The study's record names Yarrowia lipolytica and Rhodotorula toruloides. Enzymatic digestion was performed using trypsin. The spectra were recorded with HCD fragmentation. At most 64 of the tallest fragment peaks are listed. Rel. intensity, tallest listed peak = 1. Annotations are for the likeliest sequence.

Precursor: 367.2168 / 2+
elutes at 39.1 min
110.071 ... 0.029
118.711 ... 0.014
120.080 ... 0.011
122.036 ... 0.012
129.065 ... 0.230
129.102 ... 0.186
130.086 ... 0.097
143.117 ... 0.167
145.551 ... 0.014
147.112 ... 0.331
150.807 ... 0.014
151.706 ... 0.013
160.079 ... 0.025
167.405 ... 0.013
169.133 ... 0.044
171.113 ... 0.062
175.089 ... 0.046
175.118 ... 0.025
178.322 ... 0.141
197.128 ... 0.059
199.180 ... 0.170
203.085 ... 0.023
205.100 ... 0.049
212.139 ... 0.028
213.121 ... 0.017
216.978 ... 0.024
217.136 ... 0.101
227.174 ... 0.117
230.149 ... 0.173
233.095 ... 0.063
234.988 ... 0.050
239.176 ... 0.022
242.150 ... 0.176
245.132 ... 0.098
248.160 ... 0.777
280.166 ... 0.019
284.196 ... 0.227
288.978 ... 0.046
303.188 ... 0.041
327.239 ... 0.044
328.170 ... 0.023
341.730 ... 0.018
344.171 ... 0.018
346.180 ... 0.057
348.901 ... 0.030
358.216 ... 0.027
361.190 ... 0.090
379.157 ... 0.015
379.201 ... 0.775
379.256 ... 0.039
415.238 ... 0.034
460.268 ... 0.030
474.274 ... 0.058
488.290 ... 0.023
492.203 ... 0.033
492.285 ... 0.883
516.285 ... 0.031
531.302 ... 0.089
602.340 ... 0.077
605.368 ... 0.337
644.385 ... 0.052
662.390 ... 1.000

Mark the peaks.
147.112	y1 +K
248.160	y2 +T
379.201	y3 +M
492.285	y4 +L
605.368	y5 +L
303.188	y5++
662.390	y6 +G
129.065	b2 +AG
242.150	b3 +L
129.102	y1-H2O
130.086	y1-NH3
230.149	y2-H2O
361.190	y3-H2O
474.274	y4-H2O
644.385	y6-H2O
358.216	precursor-H2O++
143.117	int. GL-CO
171.113	int. GL
199.180	int. LL-CO
205.100	int. MT-CO
217.136	int. LM-CO
227.174	int. LL
233.095	int. MT
245.132	int. LM
284.196	int. GLL
328.170	int. LMT-H2O
346.180	int. LMT
415.238	int. GLLM

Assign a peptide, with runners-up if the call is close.
AGLLMTK
Confidence: 99%

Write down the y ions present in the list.
y1, y2, y3, y4, y5 and y6.

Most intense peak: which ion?
m/z 662.390: y6, the last 6 residues (GLLMTK), charge 1+.

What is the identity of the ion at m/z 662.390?
The ion y6 gives the peak at m/z 662.390; it corresponds to the last 6 residues (GLLMTK), charge 1+.

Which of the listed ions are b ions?
b2 and b3.